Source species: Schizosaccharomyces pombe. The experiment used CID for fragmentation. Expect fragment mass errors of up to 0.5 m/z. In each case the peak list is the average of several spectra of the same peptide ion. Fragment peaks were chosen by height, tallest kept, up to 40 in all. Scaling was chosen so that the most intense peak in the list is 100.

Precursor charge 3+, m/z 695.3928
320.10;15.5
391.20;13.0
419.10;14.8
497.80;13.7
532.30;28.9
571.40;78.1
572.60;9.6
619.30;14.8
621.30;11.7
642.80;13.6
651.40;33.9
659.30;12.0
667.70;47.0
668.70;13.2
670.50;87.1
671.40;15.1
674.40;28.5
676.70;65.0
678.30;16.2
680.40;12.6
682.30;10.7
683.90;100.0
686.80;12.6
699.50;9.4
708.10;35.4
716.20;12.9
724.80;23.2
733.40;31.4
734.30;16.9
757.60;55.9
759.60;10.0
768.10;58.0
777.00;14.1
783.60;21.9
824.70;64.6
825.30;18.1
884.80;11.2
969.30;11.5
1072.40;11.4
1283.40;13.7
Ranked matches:
#1 FGDVISNPEIQTLVPTLLK (prob. 99%)
Modifications: none | Monoisotopic mass: 2083.1565 Da | Bonds covered: 10 of 18 | Source protein: eIF-2-alpha kinase activator gcn1 (gcn1, Q10105) | Protein's organism: Schizosaccharomyces pombe
Fragment ions:
320.10;15.5 "b3"
391.20;13.0 "a4"
419.10;14.8 "b4"
497.80;13.7 "y9-H2O^2+"
532.30;28.9 "b5"
571.40;78.1 "y5"
572.60;9.6 "y5 isotope"
619.30;14.8 "b6"
621.30;11.7 "unassigned"
642.80;13.6 "unassigned"
651.40;33.9 "b12^2+"
659.30;12.0 "unassigned"
667.70;47.0 "unassigned"
668.70;13.2 "unassigned"
670.50;87.1 "y6"
671.40;15.1 "y6 isotope"
674.40;28.5 "unassigned"
676.70;65.0 "y12^2+"
678.30;16.2 "unassigned"
680.40;12.6 "unassigned"
682.30;10.7 "unassigned"
683.90;100.0 "unassigned"
686.80;12.6 "unassigned"
699.50;9.4 "unassigned"
708.10;35.4 "b13^2+"
716.20;12.9 "unassigned"
724.80;23.2 "unassigned"
733.40;31.4 "b7"
734.30;16.9 "b7 isotope"
757.60;55.9 "b14^2+"
759.60;10.0 "unassigned"
768.10;58.0 "y14-H2O^2+"
777.00;14.1 "y14^2+"
783.60;21.9 "y7"
824.70;64.6 "y15-H2O^2+"
825.30;18.1 "unassigned"
884.80;11.2 "unassigned"
969.30;11.5 "y18^2+"
1072.40;11.4 "b10"
1283.40;13.7 "unassigned"